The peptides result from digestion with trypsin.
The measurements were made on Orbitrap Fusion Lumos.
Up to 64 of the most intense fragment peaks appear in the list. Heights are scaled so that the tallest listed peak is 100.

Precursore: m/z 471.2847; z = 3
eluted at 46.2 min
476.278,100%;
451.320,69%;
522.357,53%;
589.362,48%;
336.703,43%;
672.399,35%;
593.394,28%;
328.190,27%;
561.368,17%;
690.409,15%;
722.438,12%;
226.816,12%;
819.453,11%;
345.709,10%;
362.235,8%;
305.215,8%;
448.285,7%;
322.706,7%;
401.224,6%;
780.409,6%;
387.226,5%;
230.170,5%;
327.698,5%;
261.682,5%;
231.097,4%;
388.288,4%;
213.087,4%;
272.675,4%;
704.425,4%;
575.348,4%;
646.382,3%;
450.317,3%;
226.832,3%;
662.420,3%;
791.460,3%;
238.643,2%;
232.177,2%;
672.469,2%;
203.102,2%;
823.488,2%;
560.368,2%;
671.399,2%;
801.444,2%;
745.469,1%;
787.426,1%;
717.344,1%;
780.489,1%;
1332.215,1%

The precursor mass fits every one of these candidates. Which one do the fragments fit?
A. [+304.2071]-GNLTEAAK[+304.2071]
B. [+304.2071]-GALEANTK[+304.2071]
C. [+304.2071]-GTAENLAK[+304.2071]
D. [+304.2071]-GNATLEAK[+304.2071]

Chosen: A ([+304.2071]-GNLTEAAK[+304.2071]). The b and y ion matches total 11 for A, 2 for B, 4 for C and 5 for D.

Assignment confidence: confident
Ion assignments: 451.320 is y(1) +K[+304.2071], 522.357 is y(2) +A, 261.682 is y(2)^2, 593.394 is y(3) +A, 722.438 is y(4) +E, 823.488 is y(5) +T, 362.235 is b(1) +[+304.2071]-G, 476.278 is b(2) +N, 589.362 is b(3) +L, 690.409 is b(4) +T, 819.453 is b(5) +E, 704.425 is y(4)-H2O, 672.399 is b(4)-H2O, 801.444 is b(5)-H2O, 448.285 is a(2), 561.368 is a(3), 662.420 is a(4), 791.460 is a(5), 203.102 is internal TE-CO, 213.087 is internal TE-H2O, 231.097 is internal TE, 305.215 is whole tag